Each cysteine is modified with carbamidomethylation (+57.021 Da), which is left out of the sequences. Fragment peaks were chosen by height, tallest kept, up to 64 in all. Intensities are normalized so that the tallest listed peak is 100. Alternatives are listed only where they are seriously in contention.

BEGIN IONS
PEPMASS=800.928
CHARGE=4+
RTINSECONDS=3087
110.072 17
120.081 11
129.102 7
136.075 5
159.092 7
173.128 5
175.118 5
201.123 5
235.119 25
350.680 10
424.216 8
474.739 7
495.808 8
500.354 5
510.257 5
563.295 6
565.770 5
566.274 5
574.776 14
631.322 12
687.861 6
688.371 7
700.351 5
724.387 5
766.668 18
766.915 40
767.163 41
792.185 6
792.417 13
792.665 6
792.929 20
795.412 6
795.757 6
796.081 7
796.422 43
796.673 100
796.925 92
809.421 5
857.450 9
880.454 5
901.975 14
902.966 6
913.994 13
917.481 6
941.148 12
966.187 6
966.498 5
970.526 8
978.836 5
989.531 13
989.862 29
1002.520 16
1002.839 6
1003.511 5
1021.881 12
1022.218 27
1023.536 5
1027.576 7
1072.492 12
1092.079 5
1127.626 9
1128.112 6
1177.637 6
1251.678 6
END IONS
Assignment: HPAGSLHFTAEILLEHDINDSFQKVILR
Reliability: confident, 99%
Chemical formula: C145H226N40O42 | Bond coverage: 15 of 27 | Residues whose order the peaks leave open: A3-L6, H16-D20, S21-K24, V25-L27
Marked peaks:
796.673 → prec-NH3++++
796.925 → prec-NH3++++ 13C
796.422 → prec-H2O++++
989.862 → y26+++ 13C
1022.218 → y27+++ 13C
235.119 → b2
792.929 → y13++
110.072 → immonium H
574.776 → b11++
913.994 → y15++
989.531 → y26+++
631.322 → b12++
1021.881 → y27+++
120.081 → immonium F
350.680 → b7++
857.450 → y14++
495.808 → y8++
970.526 → y16++
424.216 → b8++
474.739 → b9++
687.861 → b13++
563.295 → b6
1177.637 → y20++
566.274 → b11-H2O++ 13C
175.118 → y1
500.354 → y4
510.257 → b10++
173.128 → SL-CO internal
565.770 → b11-H2O++
700.351 → b7
201.123 → SL internal

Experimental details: Recorded for this sample: run type: standard. MS/MS fragmentation: HCD. Material: synthetic peptides.